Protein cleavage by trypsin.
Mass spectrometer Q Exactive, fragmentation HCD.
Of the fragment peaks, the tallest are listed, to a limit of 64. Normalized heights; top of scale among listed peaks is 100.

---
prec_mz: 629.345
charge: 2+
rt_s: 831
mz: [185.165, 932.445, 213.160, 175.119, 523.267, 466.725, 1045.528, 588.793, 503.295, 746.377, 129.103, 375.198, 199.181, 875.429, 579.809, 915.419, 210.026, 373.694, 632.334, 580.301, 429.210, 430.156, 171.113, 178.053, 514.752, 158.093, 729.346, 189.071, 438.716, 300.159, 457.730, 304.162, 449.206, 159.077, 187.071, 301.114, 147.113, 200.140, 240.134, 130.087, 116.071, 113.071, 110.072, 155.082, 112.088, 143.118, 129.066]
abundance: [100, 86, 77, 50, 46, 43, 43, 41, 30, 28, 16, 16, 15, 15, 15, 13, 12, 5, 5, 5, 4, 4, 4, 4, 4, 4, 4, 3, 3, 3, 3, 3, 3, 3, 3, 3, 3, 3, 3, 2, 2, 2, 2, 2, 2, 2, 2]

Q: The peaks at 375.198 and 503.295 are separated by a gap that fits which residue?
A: A difference of 128.097 is observed; it matches lysine (K), residue mass 128.095.

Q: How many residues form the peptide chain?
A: Number of residues: 11.

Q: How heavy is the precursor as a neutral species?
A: Taking the proton mass 1.00728 off the m/z and then multiplying by 2 gives 1256.675 Da.

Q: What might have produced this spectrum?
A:
  VLIGENEKAER (confidence 99%)

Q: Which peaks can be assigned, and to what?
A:
175.119 y1
304.162 y2
375.198 y3
503.295 y4
632.334 y5
746.377 y6
373.694 y6++
875.429 y7
932.445 y8
466.725 y8++
1045.528 y9
523.267 y9++
579.809 y10++
213.160 b2
158.093 y1-NH3
429.210 y7-H2O++
915.419 y8-NH3
514.752 y9-NH3++
185.165 a2
143.118 internal-IG-CO
159.077 internal-GE-CO
171.113 internal-IG
187.071 internal-GE
200.140 internal-KA
301.114 internal-GEN
430.156 internal-GENE
112.088 immonium R-NH3